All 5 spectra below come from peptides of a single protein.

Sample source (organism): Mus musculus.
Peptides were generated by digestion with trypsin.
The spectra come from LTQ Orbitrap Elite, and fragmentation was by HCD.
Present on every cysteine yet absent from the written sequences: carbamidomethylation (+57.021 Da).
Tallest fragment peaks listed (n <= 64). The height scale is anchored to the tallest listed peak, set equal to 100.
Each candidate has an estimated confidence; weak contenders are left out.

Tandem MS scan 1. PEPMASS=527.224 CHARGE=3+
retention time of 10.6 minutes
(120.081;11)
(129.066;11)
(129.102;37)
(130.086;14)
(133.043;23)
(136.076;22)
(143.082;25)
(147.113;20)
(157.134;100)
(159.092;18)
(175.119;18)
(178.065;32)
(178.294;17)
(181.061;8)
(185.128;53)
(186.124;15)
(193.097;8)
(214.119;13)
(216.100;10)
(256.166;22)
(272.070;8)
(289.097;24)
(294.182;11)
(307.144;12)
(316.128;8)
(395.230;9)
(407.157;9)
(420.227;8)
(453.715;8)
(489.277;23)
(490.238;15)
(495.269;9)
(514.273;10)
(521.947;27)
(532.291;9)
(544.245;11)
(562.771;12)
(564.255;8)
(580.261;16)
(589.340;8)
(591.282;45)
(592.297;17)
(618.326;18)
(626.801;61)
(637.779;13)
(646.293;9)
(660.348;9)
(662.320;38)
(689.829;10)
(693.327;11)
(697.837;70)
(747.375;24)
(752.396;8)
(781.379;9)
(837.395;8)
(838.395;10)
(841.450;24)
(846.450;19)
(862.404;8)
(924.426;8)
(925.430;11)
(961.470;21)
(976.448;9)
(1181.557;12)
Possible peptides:
  CQWENSDQHTFK (confident, 99%)
Marked peaks: 120.081 = F immonium, 129.102 = y1-H2O, 130.086 = y1-NH3, 133.043 = a1, 147.113 = y1, 159.092 = W immonium, 272.070 = b2-NH3, 289.097 = b2, 294.182 = y2, 395.230 = y3, 514.273 = y4-H2O, 532.291 = y4, 544.245 = y9-H2O 2+, 637.779 = y10-NH3 2+, 646.293 = y10 2+, 660.348 = y5, 862.404 = y7, 976.448 = y8
Probable second peptide in the scan: ALAAAGYDVEKNNSR [z=3] - 175.119 = y1, 185.128 = b2, 256.166 = b3, 490.238 = y4, 618.326 = b7, 747.375 = y6, 846.450 = y7, 961.470 = b10, 1181.557 = y10

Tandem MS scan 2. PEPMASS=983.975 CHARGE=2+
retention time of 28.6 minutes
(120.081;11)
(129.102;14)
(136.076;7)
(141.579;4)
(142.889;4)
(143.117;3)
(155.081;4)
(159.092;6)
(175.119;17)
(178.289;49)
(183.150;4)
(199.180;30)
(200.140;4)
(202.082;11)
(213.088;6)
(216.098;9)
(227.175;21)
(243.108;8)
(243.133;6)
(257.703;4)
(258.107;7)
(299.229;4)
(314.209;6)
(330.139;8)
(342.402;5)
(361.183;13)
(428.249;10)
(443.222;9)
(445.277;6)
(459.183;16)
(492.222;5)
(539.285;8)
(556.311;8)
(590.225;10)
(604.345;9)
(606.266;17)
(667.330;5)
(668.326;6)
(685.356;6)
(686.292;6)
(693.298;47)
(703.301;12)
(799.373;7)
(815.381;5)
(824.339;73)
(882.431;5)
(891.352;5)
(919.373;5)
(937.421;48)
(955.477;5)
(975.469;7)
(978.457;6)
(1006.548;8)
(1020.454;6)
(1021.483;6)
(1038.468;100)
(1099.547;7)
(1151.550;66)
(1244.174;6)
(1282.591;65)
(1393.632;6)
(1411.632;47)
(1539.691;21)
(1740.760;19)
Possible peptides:
  ILSNQEMLTLMSNMGER (confident, 99%)
Marked peaks: 175.119 = y1, 199.180 = a2, 202.082 = internal SN, 227.175 = b2, 243.108 = internal NQ, 258.107 = internal QE, 314.209 = b3, 330.139 = internal SNQ, 361.183 = y3, 428.249 = b4, 443.222 = internal LSNQ, 459.183 = internal SNQE, 492.222 = y4, 539.285 = b5-NH3, 556.311 = b5, 606.266 = y5, 668.326 = b6-NH3, 685.356 = b6, 693.298 = y6, 799.373 = b7-NH3, 824.339 = y7, 937.421 = y8, 975.469 = precursor-NH3 2+, 1020.454 = y9-H2O, 1038.468 = y9, 1151.550 = y10, 1282.591 = y11, 1393.632 = y12-H2O, 1411.632 = y12, 1539.691 = y13, 1740.760 = y15

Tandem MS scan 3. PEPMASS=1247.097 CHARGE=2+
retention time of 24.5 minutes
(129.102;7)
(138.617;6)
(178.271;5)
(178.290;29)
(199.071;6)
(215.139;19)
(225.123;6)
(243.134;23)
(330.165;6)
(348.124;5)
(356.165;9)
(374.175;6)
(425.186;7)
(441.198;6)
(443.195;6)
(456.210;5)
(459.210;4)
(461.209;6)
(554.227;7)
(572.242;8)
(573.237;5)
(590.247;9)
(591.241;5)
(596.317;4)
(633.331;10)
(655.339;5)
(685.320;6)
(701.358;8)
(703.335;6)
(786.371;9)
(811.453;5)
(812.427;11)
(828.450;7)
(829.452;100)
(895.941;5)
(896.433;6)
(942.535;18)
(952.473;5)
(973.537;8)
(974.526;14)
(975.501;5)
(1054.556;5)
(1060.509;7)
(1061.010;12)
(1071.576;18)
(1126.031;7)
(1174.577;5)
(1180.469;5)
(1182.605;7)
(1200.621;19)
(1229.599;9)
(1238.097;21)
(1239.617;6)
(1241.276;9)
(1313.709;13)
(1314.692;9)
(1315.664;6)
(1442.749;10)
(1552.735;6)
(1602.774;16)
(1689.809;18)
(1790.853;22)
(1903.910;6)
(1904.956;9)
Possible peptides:
  ELMSELTSCELEEIPVRENSK (confident, 99%)
Marked peaks: 129.102 = y1-H2O, 215.139 = a2, 225.123 = b2-H2O, 243.134 = b2, 330.165 = internal SEL, 348.124 = internal MSE, 356.165 = b3-H2O, 374.175 = b3, 443.195 = b4-H2O, 461.209 = b4, 572.242 = b5-H2O, 590.247 = b5, 596.317 = internal PVREN, 633.331 = y5, 685.320 = b6-H2O, 703.335 = b6, 786.371 = b7-H2O, 812.427 = y7-NH3, 829.452 = y7, 895.941 = y15 2+, 942.535 = y8, 952.473 = y16 2+, 1054.556 = y9-NH3, 1060.509 = y18 2+, 1061.010 = y18 2+ isotope, 1071.576 = y9, 1126.031 = y19 2+, 1182.605 = y10-H2O, 1200.621 = y10, 1238.097 = precursor-H2O 2+, 1313.709 = y11, 1442.749 = y12, 1602.774 = y13, 1689.809 = y14, 1790.853 = y15

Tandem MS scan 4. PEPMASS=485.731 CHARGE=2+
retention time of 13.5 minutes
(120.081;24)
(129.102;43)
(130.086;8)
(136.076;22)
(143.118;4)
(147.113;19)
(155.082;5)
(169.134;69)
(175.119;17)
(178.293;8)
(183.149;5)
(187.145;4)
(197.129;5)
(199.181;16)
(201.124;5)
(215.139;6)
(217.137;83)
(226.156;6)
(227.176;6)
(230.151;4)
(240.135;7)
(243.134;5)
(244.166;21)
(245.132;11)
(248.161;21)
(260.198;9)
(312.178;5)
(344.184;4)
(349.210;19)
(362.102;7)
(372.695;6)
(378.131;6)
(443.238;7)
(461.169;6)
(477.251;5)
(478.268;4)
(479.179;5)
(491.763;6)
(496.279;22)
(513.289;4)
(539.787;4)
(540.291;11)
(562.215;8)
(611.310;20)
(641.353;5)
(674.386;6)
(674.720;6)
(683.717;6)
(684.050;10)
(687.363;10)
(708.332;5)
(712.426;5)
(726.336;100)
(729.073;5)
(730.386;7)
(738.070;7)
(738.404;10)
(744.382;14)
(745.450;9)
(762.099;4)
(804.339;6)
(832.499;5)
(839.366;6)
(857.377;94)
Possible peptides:
  IMDDFTTK (confident, 99%)
Marked peaks: 120.081 = F immonium, 129.102 = y1-H2O, 130.086 = y1-NH3, 147.113 = y1, 217.137 = a2, 230.151 = y2-H2O, 245.132 = b2, 248.161 = y2, 349.210 = y3, 362.102 = internal MDD, 378.131 = internal DDF, 478.268 = y4-H2O, 479.179 = internal DDFT, 496.279 = y4, 611.310 = y5, 708.332 = y6-H2O, 726.336 = y6, 839.366 = y7-H2O, 857.377 = y7

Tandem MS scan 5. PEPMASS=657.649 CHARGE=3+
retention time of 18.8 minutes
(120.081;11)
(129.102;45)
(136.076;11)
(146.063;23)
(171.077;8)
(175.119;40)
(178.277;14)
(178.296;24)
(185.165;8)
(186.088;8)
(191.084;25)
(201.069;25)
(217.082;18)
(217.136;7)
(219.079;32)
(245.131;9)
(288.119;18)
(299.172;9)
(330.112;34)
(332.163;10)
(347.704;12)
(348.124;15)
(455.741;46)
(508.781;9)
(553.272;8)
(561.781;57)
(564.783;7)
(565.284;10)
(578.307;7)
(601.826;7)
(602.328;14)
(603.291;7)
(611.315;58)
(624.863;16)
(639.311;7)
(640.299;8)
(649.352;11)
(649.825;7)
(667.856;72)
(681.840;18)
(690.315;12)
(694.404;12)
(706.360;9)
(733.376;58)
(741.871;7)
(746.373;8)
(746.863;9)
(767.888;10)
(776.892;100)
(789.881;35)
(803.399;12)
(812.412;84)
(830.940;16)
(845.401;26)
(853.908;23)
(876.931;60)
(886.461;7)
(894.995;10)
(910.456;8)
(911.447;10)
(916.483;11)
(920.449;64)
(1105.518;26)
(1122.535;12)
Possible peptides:
  MSEASMIVPDTDRYTVR (confident, 99%)
Marked peaks: 136.076 = Y immonium, 175.119 = y1, 191.084 = a2, 201.069 = b2-H2O, 217.082 = internal SE, 217.136 = internal MI-CO, 219.079 = b2, 245.131 = internal MI, 288.119 = internal SEA, 330.112 = b3-H2O, 332.163 = internal SMI, 347.704 = y5 2+, 348.124 = b3, 455.741 = y7 2+, 553.272 = y9-NH3 2+, 561.781 = y9 2+, 611.315 = y10 2+, 667.856 = y11 2+, 694.404 = y5, 733.376 = y12 2+, 767.888 = y13-H2O 2+, 776.892 = y13 2+, 803.399 = y14-H2O 2+, 812.412 = y14 2+, 876.931 = y15 2+, 911.447 = y16-H2O 2+, 920.449 = y16 2+, 1105.518 = y9-NH3

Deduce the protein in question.
Synaptonemal complex protein 2 (Sycp2, Q9CUU3).

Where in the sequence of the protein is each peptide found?
ILSNQEMLTLMSNMGER (190-206), MSEASMIVPDTDRYTVR (470-486), ELMSELTSCELEEIPVRENSK (756-776), CQWENSDQHTFK (1297-1308), IMDDFTTK (1350-1357).

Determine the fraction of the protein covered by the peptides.
The protein has 1500 residues and they cover 75 of them (5%).